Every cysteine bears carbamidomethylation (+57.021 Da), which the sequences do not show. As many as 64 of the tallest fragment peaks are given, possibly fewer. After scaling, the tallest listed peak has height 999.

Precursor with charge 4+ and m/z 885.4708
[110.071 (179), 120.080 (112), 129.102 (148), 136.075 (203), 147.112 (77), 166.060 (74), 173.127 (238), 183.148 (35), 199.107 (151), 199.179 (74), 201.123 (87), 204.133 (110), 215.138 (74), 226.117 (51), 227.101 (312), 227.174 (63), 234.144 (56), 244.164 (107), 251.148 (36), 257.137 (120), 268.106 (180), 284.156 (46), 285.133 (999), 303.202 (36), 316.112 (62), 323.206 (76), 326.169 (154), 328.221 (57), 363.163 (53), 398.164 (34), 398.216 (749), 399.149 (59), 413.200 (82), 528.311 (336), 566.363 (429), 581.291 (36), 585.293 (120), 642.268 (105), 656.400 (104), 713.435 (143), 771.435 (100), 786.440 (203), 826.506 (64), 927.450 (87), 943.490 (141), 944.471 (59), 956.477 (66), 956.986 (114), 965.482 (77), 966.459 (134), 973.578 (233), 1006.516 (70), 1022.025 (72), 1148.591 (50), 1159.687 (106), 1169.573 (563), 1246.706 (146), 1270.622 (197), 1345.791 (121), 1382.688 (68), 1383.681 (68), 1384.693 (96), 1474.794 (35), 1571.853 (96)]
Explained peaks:
mz,ion
110.071,H immonium
120.080,F immonium
129.102,y(1)-H2O
136.075,Y immonium
147.112,y(1)
199.107,int TP
199.179,int IL-CO
204.133,y(2)
215.138,int LT
226.117,int PGA
227.101,int PE
227.174,int IL
251.148,int HL
257.137,a(2)
285.133,b(2)
303.202,y(3)
328.221,int LIT
398.216,b(3)
399.149,int PEGD
528.311,y(6)
585.293,y(12)^2+
642.268,int PEGDDK
656.400,y(7)
771.435,y(8)
943.490,y(10)
956.477,b(18)-H2O^2+
956.986,b(18)-NH3^2+
965.482,b(18)^2+
1022.025,b(19)^2+
1148.591,y(23)-NH3^2+
1169.573,y(12)
1270.622,y(13)
1384.693,b(26)^2+
Best candidate: FHLPGIRQGYGLTETTSAILITPEGDDKPGAVGK
Probability correct: 0.90
Other contenders: none found
Molecular formula: C158H252N42O50; Precursor error: +2.1 ppm; Intensity explained: 63%; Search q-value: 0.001

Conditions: Peptides were generated by digestion with trypsin. Note that the data were acquired on Q Exactive with HCD fragmentation.